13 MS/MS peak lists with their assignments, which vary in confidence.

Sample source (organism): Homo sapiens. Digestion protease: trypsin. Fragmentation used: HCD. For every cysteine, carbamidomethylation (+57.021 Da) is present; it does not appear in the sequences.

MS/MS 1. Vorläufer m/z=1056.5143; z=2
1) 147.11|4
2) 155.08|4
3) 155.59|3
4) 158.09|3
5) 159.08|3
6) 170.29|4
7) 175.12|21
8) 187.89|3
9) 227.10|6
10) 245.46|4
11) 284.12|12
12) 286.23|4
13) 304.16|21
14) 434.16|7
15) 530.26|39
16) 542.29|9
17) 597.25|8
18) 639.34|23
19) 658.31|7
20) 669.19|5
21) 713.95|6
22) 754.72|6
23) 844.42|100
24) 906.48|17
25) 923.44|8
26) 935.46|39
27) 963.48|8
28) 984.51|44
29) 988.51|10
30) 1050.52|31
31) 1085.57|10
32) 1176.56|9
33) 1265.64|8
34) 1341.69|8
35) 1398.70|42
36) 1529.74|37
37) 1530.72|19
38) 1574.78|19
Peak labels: y1 (175.12), y2 (304.16), y4 (530.26), y5 (658.31), y8 (984.51), y9 (1085.57), y12 (1341.69), y13 (1398.70), y14 (1529.74), y18^2+ (963.48), a2 (158.09), internal GPE (284.12)
Candidates:
- GQGPELMGGAQTPTKQPEER as its M+1 isotope (90%)
Calculated monoisotopic mass: 2110.0113 Da
Bonds covered: 10 of 19
Protein match: Apolipoprotein B receptor (APOBR, Q0VD83)
Residues: 561-580
Protein's organism: Homo sapiens

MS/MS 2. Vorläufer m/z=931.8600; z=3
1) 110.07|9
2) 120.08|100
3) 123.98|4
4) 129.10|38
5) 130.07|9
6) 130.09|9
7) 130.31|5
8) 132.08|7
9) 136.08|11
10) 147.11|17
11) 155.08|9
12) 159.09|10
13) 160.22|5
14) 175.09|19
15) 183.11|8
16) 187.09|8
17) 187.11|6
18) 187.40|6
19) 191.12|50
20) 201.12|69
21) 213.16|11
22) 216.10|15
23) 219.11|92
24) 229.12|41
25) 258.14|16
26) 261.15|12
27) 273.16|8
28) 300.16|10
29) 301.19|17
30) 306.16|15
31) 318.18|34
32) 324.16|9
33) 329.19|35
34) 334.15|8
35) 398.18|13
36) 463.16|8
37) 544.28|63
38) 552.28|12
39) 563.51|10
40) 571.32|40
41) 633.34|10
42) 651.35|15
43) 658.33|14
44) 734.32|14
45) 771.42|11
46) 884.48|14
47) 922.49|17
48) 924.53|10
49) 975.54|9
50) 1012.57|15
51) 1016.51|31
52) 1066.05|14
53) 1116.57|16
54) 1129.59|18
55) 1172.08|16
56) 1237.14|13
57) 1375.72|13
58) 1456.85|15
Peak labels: y1 (147.11), y2 (261.15), y4 (544.28), y5 (658.33), y6 (771.42), y9 (1016.51), y10 (1129.59), y12 (1375.72), b2 (229.12), b5 (552.28), b6 (651.35), y1-H2O (129.10), y1-NH3 (130.09), b6-H2O (633.34), a2 (201.12), internal VS (187.11), internal VI (213.16), internal VSH (324.16), internal NPW (398.18), imm H (110.07), imm F (120.08), imm W (159.09)
Candidates:
- EVVSHVIKQGKIVFVLSSALNPWNK as its M+1 isotope (85%)
Calculated monoisotopic mass: 2791.5749 Da
Bonds covered: 11 of 24
Protein match: 4-hydroxyphenylpyruvate dioxygenase (HPD, P32754)
Residues: 56-80
Protein's organism: Homo sapiens

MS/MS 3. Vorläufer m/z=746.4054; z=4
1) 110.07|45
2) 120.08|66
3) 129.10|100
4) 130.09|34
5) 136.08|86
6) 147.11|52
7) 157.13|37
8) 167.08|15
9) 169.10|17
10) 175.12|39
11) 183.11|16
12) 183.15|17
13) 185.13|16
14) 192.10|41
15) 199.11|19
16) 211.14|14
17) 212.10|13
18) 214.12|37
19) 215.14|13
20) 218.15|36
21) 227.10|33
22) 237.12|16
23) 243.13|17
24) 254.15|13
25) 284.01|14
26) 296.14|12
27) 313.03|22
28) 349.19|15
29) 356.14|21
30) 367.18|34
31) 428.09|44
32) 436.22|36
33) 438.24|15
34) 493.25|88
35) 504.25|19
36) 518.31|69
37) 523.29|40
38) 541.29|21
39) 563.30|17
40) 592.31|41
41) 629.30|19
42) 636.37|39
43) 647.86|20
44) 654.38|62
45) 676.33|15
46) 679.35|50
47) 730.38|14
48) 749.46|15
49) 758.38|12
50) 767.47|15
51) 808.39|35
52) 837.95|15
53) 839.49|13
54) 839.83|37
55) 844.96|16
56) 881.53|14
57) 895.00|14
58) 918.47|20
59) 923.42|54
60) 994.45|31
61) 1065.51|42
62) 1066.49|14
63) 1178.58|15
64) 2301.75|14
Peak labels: y1 (147.11), y2 (218.15), y3 (349.19), y4 (436.22), y5 (493.25), y6 (592.31), y7 (679.35), y8 (808.39), y9 (923.42), y10 (994.45), y12 (1178.58), y1-H2O (129.10), y1-NH3 (130.09), y15-NH3^2+ (730.38), b3-NH3^2+ (199.11)
Candidates:
- [Carbamyl]-KELSDIALRIVAPGKGILAADESVGSMAK (90%)
Calculated monoisotopic mass: 2981.6220 Da
Bonds covered: 11 of 28
Protein match: Fructose-bisphosphate aldolase C (ALDOC, P09972)
Residues: 14-42
Protein's organism: Homo sapiens

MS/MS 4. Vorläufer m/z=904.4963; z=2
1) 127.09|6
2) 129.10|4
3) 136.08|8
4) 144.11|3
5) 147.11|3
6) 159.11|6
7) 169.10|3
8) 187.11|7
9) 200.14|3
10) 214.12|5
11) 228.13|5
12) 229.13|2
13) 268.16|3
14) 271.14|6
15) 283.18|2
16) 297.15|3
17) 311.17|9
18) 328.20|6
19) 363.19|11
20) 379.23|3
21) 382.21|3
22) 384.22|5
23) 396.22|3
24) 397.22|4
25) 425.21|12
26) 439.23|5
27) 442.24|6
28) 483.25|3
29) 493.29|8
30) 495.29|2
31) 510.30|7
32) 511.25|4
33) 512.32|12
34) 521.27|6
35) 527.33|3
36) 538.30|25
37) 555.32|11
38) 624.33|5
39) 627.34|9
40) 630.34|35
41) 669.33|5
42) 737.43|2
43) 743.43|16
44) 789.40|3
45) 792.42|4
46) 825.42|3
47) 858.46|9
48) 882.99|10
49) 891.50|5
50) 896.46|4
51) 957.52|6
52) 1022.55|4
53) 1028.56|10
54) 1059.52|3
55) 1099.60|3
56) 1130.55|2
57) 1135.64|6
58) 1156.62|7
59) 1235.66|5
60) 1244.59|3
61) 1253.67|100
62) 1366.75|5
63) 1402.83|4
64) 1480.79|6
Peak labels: y1 (147.11), y3 (363.19), y6 (630.34), y7 (743.43), y8 (858.46), y9 (957.52), y10 (1028.56), y11 (1099.60), y12 (1156.62), y13 (1253.67), y13^2+ (627.34), y14 (1366.75), y15 (1480.79), b2 (229.13), b3 (328.20), b4 (442.24), b5 (555.32), y1-H2O (129.10), y13-H2O (1235.66), b3-NH3 (311.17), b4-NH3 (425.21), b5-NH3 (538.30), a1 (144.11), a5 (527.33), internal VS-CO (159.11), internal PA (169.10), internal VS (187.11), internal NL-CO (200.14), internal VN (214.12), internal NL (228.13), internal LPG (268.16), internal GVN (271.14), internal PGAA (297.15), internal NLPG (382.21), internal GVNL (384.22), internal PGAAV (396.22), internal PGAAVD (511.25)
Candidates:
- [Carbamyl]-KGVNLPGAAVDLPAVSEK (70%)
- K[Carbamyl]GVNLPGAAVDLPAVSEK (25%)
Protein match: Pyruvate kinase PKM (PKM, P14618)
Residues: 207-224
Protein's organism: Homo sapiens

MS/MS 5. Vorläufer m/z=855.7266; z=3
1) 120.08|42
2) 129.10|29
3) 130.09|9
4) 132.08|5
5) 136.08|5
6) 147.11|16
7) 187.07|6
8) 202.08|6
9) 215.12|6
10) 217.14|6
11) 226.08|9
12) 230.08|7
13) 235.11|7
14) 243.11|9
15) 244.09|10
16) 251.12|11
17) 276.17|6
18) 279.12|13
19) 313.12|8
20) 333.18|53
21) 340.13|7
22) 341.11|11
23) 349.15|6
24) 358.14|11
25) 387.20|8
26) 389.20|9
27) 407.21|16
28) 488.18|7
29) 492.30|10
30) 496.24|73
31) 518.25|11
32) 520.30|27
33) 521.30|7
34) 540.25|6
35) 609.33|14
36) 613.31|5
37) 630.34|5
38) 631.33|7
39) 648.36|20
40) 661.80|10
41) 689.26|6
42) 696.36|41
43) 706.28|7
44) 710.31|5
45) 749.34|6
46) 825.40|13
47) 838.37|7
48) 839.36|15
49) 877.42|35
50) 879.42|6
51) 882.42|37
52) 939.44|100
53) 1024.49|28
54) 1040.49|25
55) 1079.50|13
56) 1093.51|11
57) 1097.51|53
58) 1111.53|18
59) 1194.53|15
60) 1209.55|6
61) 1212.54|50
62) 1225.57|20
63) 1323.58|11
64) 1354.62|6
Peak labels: y1 (147.11), y3 (333.18), y4 (496.24), y5 (609.33), y6 (696.36), y7 (825.40), y8 (882.42), y9 (939.44), y10 (1040.49), y11 (1097.51), y12 (1212.54), b2 (276.17), b3 (407.21), b4 (520.30), b5 (648.36), b8 (877.42), b9 (1024.49), b10 (1111.53), b11 (1225.57), y1-H2O (129.10), y1-NH3 (130.09), y11-H2O (1079.50), y11-H2O^2+ (540.25), y12-H2O (1194.53), y13-NH3 (1323.58), y13-H2O^2+ (661.80), b3-H2O (389.20), b5-H2O (630.34), b5-NH3 (631.33), b10-H2O (1093.51), a4 (492.30), internal GE (187.07), internal SN (202.08), internal GGD (230.08), internal FS (235.11), internal NQ (243.11), internal QN[Deamidated] (244.09), internal FM-CO (251.12), internal FM (279.12), internal FSN (349.15), internal NQN[Deamidated] (358.14), imm F (120.08), imm Y (136.08)
Candidates:
- KFMIQGGDFSNQN[Deamidated]GTGGESIYGEK (98%)
Calculated monoisotopic mass: 2564.1489 Da
Bonds covered: 19 of 23
Protein match: Peptidyl-prolyl cis-trans isomerase D (PPID, Q08752)
Residues: 79-102
Protein's organism: Homo sapiens

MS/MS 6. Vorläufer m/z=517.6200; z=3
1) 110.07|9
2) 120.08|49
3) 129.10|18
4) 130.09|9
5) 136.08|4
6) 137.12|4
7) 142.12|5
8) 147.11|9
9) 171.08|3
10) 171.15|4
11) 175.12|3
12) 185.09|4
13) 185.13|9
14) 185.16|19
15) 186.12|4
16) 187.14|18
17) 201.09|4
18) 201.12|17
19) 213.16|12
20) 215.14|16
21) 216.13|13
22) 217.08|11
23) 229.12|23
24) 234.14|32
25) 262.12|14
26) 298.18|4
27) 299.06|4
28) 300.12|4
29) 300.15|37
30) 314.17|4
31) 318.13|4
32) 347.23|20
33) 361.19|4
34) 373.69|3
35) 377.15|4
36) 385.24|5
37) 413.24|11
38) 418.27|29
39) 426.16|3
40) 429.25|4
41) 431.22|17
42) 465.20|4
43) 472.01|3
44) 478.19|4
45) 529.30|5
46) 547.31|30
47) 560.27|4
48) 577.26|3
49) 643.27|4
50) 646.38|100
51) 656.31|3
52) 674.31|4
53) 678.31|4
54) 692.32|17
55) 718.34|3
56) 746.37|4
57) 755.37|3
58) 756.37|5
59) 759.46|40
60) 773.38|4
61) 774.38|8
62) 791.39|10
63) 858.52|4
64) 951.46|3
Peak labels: y1 (147.11), y2 (234.14), y3 (347.23), y4 (418.27), y5 (547.31), y6 (646.38), y7 (759.46), y8 (858.52), b2 (215.14), b4 (431.22), b6 (692.32), b7 (791.39), y1-H2O (129.10), y1-NH3 (130.09), y2-H2O (216.13), y4-NH3^2+ (201.12), y5-H2O (529.30), b3-H2O (298.18), b5-H2O (560.27), b6-H2O (674.31), b7-H2O (773.38), b7-NH3 (774.38), a2 (187.14), internal AL (185.13), internal VI-CO (185.16), internal EA (201.09), internal VI (213.16), internal TD (217.08), internal VE (229.12), internal FN (262.12), internal TTD-H2O (300.12), internal VEA (300.15), internal EAL (314.17), internal TTD (318.13), internal FNV (361.19), internal DFN (377.15), internal IVEA (413.24), internal TTDF (465.20), internal TDFN (478.19), imm F (120.08)
Candidates:
- LTTDFNVIVEALSK as its M+1 isotope (90%)
Calculated monoisotopic mass: 1548.8399 Da
Bonds covered: 10 of 13
Protein match: Lupus La protein (SSB, P05455)
Residues: 61-74
Protein's organism: Homo sapiens

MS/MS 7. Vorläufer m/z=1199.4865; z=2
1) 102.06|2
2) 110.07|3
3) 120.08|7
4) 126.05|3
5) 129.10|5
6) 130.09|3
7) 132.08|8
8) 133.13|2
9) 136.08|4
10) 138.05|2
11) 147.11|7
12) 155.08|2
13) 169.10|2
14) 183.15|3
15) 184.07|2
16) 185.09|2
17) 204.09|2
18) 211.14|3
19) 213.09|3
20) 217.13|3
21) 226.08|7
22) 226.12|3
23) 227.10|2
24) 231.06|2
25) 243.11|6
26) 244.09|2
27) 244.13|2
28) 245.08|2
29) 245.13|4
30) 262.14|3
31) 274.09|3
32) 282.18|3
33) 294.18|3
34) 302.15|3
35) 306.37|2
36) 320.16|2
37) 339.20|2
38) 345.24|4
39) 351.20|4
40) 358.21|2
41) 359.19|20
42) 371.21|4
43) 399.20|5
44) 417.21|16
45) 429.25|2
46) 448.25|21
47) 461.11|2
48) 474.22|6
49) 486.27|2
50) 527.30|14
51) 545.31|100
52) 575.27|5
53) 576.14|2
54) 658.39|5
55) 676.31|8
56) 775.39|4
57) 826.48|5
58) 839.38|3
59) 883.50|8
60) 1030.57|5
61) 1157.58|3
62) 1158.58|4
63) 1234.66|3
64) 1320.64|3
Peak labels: y1 (147.11), y2 (294.18), y3 (351.20), y4 (448.25), y5 (545.31), y6 (658.39), y8 (826.48), y9 (883.50), y10 (1030.57), y12 (1234.66), b2 (244.09), y1-H2O (129.10), y1-NH3 (130.09), y16-NH3^2+ (839.38), b2-H2O (226.08), internal GP (155.08), internal PA (169.10), internal LP-CO (183.15), internal LP (211.14), internal GPA (226.12), internal DD (231.06), internal PAL (282.18), internal FGP (302.15), internal GPAL (339.20), internal PPGF (399.20), internal DDDD (461.11), imm F (120.08)
Candidates:
- N[Deamidated]QDDDDDDDDGFFGPALPPGFK (50%)
- NQDDDDDDDDGFFGPALPPGFK as its M+1 isotope (30%)
- NQ[Deamidated]DDDDDDDDGFFGPALPPGFK (15%)
Protein match: GPALPP motifs-containing protein 1 (GPALPP1, Q8IXQ4)
Residues: 79-100
Protein's organism: Homo sapiens

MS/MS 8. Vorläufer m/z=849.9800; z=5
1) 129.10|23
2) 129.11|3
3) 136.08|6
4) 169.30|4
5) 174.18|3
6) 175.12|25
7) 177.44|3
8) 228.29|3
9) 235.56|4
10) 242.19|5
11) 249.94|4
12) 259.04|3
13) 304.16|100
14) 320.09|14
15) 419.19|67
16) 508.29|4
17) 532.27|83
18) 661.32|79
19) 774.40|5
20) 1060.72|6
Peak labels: y1 (175.12), y2 (304.16), y3 (419.19), y4 (532.27), y5 (661.32), y6 (774.40), internal LK (242.19), imm Y (136.08)
Candidates:
- [Carbamyl]-DGMVSFHDNPEKYNNPAMLHNIDQEMLKCIELDER (60%)

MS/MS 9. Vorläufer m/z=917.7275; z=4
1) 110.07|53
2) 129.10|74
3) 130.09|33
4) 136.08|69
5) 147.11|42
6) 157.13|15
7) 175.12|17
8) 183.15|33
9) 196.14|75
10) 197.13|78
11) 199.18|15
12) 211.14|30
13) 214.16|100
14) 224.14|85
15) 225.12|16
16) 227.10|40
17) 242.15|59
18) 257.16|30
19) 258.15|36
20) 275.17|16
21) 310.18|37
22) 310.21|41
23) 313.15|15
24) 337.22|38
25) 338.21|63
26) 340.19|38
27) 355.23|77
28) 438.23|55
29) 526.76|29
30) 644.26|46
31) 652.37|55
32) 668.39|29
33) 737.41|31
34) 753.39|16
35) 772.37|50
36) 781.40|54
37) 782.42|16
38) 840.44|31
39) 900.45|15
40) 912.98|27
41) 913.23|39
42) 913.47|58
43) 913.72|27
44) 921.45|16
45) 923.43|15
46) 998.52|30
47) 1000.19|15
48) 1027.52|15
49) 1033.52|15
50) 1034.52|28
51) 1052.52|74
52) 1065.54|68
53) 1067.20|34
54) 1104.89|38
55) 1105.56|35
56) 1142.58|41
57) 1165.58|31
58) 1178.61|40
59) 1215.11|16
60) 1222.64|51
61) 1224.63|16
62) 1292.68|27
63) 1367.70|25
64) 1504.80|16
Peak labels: y1 (147.11), y2 (275.17), y3 (438.23), y5 (652.37), y6 (781.40), y8 (1065.54), y9 (1178.61), y13 (1504.80), y22^2+ (1224.63), y1-H2O (129.10), y1-NH3 (130.09), y2-H2O (257.16), y2-NH3 (258.15), y7-H2O (900.45), precursor-H2O^4+ (913.23), precursor-NH3^4+ (913.47), imm H (110.07), imm Y (136.08), precursor-NH3^4+ M+1 (913.72)
Candidates:
- [Carbamyl]-RQFREILFSVDSSINQSIGGVILFHETLYQK (90%)
Calculated monoisotopic mass: 3666.9158 Da
Bonds covered: 9 of 30
Protein match: Fructose-bisphosphate aldolase B (ALDOB, P05062)
Residues: 57-87
Protein's organism: Homo sapiens

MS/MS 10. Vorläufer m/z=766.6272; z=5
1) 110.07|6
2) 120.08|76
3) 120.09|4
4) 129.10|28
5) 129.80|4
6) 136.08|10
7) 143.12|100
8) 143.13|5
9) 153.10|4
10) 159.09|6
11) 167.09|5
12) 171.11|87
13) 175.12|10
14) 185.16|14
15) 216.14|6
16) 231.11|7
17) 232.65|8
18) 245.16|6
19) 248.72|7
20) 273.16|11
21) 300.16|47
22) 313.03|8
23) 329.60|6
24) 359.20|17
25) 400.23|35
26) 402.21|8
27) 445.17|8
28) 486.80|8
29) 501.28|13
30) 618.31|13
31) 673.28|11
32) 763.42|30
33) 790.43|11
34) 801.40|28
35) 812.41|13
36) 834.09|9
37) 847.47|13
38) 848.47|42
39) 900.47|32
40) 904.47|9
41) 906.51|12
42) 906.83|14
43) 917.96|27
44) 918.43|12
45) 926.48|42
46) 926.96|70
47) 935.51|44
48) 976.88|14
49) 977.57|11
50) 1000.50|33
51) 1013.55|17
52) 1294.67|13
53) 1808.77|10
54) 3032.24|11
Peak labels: y1 (175.12), y3 (359.20), y15^2+ (904.47), y24^3+ (906.51), b2 (216.14), b7 (801.40), b8 (900.47), b9 (1013.55), y5-NH3^2+ (300.16), y8-NH3 (918.43), internal GSTR (402.21), imm F (120.08)
Candidates:
- KSDIDEIVLVGGSTRIPKIQQLVKEFFN[Deamidated]GKEPSR (30%)
- KSDIDEIVLVGGSTRIPKIQQLVKEFFNGKEPSR as its M+1 isotope (25%)

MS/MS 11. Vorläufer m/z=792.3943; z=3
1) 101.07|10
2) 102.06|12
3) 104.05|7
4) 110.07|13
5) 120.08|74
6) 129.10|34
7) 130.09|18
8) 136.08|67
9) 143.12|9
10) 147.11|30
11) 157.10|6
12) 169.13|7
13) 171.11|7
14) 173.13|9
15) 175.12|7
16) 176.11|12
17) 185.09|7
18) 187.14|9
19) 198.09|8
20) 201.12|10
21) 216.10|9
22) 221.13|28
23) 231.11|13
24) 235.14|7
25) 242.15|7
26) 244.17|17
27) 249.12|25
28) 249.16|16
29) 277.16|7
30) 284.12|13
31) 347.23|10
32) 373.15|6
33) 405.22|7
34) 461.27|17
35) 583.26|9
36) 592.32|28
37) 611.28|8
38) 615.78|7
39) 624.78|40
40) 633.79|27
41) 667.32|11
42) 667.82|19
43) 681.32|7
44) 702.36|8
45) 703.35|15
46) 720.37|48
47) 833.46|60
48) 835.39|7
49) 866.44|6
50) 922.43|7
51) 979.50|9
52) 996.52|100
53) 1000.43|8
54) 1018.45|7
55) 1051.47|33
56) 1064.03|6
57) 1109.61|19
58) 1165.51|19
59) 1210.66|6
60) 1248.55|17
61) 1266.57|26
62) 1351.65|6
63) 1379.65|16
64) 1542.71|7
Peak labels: y1 (147.11), y3 (347.23), y4 (461.27), y5 (592.32), y7 (833.46), y8 (996.52), y9 (1109.61), y10 (1210.66), y18^2+ (1064.03), b2 (249.12), b6 (720.37), b8 (922.43), y1-H2O (129.10), y1-NH3 (130.09), y8-NH3 (979.50), b2-H2O (231.11), b6-H2O (702.36), b6-NH3 (703.35), a2 (221.13), internal IS-CO (173.13), internal IS (201.12), internal LQ (242.15), internal LY-CO (249.16), internal LY (277.16), internal YLQ (405.22), imm Q (101.07), imm M (104.05), imm F (120.08), imm Y (136.08)
Candidates:
- FTISRDDSKN[Deamidated]TLYLQMNSLK (80%)
- FTISRDDSKNTLYLQMNSLK as its M+1 isotope (10%)
Protein match: Immunoglobulin heavy variable 3-15 (IGHV3-15, A0A0B4J1V0)
Residues: 89-108
Protein's organism: Homo sapiens

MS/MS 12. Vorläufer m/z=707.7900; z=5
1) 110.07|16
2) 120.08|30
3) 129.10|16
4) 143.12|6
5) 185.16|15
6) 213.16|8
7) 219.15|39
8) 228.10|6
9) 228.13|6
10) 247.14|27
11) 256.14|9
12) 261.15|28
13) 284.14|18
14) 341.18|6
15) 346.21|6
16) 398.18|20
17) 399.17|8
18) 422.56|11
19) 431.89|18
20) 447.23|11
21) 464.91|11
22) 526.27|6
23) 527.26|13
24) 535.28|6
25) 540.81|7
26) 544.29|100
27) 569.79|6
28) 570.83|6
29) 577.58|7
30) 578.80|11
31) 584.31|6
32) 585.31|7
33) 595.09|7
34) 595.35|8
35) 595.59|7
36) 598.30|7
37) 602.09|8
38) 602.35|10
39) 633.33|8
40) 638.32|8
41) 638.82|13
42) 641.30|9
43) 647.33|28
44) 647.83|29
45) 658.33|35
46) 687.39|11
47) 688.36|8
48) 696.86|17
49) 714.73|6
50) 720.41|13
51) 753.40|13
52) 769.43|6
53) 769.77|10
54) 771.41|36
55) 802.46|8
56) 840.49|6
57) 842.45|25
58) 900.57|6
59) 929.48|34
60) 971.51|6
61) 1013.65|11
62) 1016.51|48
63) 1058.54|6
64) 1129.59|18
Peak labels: y2 (261.15), y3 (447.23), y4 (544.29), y5 (658.33), y6 (771.41), y7 (842.45), y8 (929.48), y9 (1016.51), y10 (1129.59), y1-H2O (129.10), y4-NH3 (527.26), y5-NH3 (641.30), b12-H2O^2+ (638.82), internal VI-CO (185.16), internal VI (213.16), internal VF-CO (219.15), internal LN (228.13), internal VF (247.14), internal PW-CO (256.14), internal PW (284.14), internal VFV (346.21), internal NPW (398.18), imm H (110.07), imm F (120.08)
Candidates:
- [Acetyl]-GLETGSREVVSHVIKQGKIVFVLSSALNPWNK (90%)
Calculated monoisotopic mass: 3533.9358 Da
Bonds covered: 9 of 31
Protein match: 4-hydroxyphenylpyruvate dioxygenase (HPD, P32754)
Residues: 49-80
Protein's organism: Homo sapiens

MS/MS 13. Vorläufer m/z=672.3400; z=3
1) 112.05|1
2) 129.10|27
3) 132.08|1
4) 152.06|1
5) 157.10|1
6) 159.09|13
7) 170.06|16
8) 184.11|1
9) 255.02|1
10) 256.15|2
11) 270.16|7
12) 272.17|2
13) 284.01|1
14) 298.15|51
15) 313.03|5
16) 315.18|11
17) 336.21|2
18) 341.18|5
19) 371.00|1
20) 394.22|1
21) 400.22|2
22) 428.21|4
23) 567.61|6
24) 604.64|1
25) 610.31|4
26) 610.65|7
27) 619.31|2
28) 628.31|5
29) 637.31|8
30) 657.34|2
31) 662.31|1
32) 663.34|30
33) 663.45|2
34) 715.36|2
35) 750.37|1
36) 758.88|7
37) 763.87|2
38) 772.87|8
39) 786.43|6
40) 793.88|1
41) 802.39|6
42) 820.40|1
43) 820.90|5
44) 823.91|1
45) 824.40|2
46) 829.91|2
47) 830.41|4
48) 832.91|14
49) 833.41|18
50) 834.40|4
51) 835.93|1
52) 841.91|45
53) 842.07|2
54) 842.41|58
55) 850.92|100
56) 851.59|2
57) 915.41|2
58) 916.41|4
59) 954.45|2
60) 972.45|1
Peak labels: y2 (272.17), y5^2+ (336.21), y6 (786.43), y11^2+ (637.31), y13^2+ (715.36), y14^2+ (758.88), y15^2+ (802.39), y16^2+ (850.92), y16^3+ (567.61), y17^3+ (610.31), b2 (315.18), y11-H2O^2+ (628.31), y14-NH3^2+ (750.37), y15-NH3^2+ (793.88), y16-H2O^2+ (841.91), y16-NH3^2+ (842.41), b2-NH3 (298.15), b3-H2O (394.22), internal GV-CO (129.10), internal GV (157.10), internal SGVP (341.18), internal KPSS (400.22), internal PSSGV (428.21), imm W (159.09), y17^3+ M+1 (610.65)
Candidates:
- WKPSSGVPSTSDDSRRPR (90%)
Calculated monoisotopic mass: 2013.9980 Da
Bonds covered: 9 of 17
Protein match: Zinc finger CCHC-type and RNA-binding motif-containing protein 1 (ZCRB1, Q8TBF4)
Residues: 185-202
Protein's organism: Homo sapiens